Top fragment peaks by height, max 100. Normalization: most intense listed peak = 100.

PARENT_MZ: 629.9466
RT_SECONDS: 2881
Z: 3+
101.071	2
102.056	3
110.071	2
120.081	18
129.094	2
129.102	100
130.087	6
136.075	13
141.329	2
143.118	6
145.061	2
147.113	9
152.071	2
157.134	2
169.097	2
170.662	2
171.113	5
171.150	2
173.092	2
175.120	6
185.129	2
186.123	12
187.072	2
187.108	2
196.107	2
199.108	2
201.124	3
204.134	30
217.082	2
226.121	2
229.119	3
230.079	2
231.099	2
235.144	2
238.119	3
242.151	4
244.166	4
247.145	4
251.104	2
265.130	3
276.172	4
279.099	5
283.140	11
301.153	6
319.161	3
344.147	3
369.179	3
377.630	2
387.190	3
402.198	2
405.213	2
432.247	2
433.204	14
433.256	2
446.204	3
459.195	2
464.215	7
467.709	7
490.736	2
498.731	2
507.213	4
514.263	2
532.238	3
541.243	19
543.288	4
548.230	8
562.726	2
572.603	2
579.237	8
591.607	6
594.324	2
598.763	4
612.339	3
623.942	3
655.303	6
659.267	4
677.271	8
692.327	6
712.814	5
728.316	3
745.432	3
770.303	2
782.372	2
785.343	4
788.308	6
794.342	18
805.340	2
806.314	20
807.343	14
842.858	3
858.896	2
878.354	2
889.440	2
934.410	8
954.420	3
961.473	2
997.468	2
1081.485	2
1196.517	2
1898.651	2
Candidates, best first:
  DGKYDLDFKEEN[+0.9840]NDGK - confident, 98%
Theoretical neutral mass: 1886.8170 Da | Precursor mass error: +0.5 ppm | Explained intensity: 79% | Cleavages seen: 14 of 15 | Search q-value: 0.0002 | Protein match: phosphopyruvate hydratase (AXG93_2839s1230, A0A176VEL9) | Protein's organism: Marchantia polymorpha | Neutral mass: 1886.818 Da | Residues whose order the peaks leave open: G2-K3
Peak identities:
  102.056 E immonium
  120.081 F immonium
  129.102 y(1)-H2O
  130.087 y(1)-NH3
  136.075 Y immonium
  145.061 a(2)
  147.113 y(1)
  186.123 y(2)-H2O
  187.108 y(2)-NH3
  201.124 DL-CO internal
  204.134 y(2)
  229.119 DL internal
  230.079 N[+0.9840]N internal
  251.104 YD-CO internal
  276.172 FK internal
  279.099 YD internal
  283.140 b(3)-H2O
  301.153 b(3)
  319.161 y(3)
  344.147 DLD internal
  369.179 KEE-H2O internal
  387.190 KEE internal
  405.213 FKE internal
  433.204 y(4)
  446.204 b(4)-H2O
  459.195 y(8)-NH3(2+)
  464.215 b(4)
  467.709 y(8)(2+)
  532.238 y(9)-H2O(2+)
  541.243 y(9)(2+)
  548.230 y(5)
  579.237 b(5)
  591.607 y(15)(3+)
  598.763 y(10)(2+)
  623.942 prec-H2O(3+)
  655.303 y(11)(2+)
  659.267 y(6)-H2O
  677.271 y(6)
  692.327 b(6)
  712.814 y(12)(2+)
  728.316 b(12)(2+)
  785.343 b(13)(2+)
  788.308 y(7)-H2O
  794.342 y(13)(2+)
  806.314 y(7)
  807.343 b(7)
  842.858 b(14)(2+)
  934.410 y(8)
  954.420 b(8)
  1081.485 y(9)
  1196.517 y(10)

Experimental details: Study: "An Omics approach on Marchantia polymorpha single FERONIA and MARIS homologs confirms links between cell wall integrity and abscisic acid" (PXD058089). Species: Marchantia polymorpha. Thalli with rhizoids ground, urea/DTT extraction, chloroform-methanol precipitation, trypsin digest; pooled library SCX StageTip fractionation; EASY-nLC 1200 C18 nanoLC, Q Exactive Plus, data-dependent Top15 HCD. Recorded for this sample: run type: fraction series; material: thallus with rhizoids; pooled conditions: Tak-1, Tak-2, Mpfer-1, Mpmri-1; extract: strong cation exchange fractionation; fraction: SCX fraction 6. The protein sample was treated with trypsin for digestion. Instrument: Q Exactive Plus, HCD.